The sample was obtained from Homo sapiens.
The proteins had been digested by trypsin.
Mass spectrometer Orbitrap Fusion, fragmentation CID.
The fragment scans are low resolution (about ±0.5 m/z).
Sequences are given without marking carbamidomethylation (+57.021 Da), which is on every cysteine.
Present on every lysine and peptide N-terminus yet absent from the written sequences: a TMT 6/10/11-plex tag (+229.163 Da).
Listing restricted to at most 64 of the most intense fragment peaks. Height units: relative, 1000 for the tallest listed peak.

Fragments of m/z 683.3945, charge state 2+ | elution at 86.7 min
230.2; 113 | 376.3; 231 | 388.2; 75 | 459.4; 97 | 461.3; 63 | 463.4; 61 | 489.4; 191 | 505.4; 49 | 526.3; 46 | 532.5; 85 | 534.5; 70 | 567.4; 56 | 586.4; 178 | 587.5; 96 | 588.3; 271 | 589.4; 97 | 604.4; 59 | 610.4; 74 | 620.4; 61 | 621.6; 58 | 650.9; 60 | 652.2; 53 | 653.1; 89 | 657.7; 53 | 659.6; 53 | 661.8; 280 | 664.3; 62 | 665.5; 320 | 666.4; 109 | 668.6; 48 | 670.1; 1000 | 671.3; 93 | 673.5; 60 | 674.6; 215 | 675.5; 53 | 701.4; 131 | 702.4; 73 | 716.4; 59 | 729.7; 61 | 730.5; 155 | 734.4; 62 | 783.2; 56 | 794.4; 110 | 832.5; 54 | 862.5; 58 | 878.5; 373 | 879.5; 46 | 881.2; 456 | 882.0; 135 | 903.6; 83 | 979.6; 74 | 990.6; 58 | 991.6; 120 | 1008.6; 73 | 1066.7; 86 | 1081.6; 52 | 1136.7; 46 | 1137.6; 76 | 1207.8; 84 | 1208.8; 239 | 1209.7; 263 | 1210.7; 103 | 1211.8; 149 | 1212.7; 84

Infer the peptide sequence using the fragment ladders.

From precursor m/z 683.3945 and charge 2+, the neutral mass comes to 1364.774 Da.

Beginning at water plus a proton (19.018), read the y ions from the C-terminus:
y1 376.3: +357.3 = K(+229.16)
y2 463.4: +87.1 = S
y3 534.5: +71.1 = A
y4 665.5: +131.0 = M
y5 794.4: +128.9 = E
y7 1008.6: +214.2 = a gap (could be D + V, or L/I + T, in either order)
Difference between MH+ and the last y ion: 357.2 = a gap (could be Q, or A + G, after taking off the terminal +229.16, in either order)

Starting from a proton (1.007), the b series reads from the N-terminus:
b ion 459.4: +458.4 = a gap (could be D + N, or Q + T, after taking off the terminal +229.16, in either order)
b ion 701.4: +242.0 = a gap (could be E + L/I, or N + Q, in either order)
b ion 832.5: +131.1 = M
b ion 903.6: +71.1 = A
Whole peptide (MH+, less water) minus the last b ion: 444.2 = a gap (could be K(+229.16) + S, in either order)

From b 459.4, y 1008.6 and the neutral mass: 101.2 = T
From b 459.4, y 794.4 and the neutral mass: 113.0 = L/I

That gives [gap 357.2]TLEMASK; these steps do not settle the rest. I and L are not distinguished.

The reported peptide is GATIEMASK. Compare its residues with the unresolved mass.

- [TMT6plex]-GA: calculated 357.222, observed 357.2
Peptide mass: 1364.774 Da (calculated).

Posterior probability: 99%
Interpreted peaks: y1 = 376.3, b3 = 459.4, y2 = 463.4, y3 = 534.5, y4 = 665.5, y4 isotope = 666.4, a5 = 673.5, precursor-H2O++ = 674.6, b5 = 701.4, b5 isotope = 702.4, y5 = 794.4, b6 = 832.5, b7 = 903.6, y7-NH3 = 991.6, y7 = 1008.6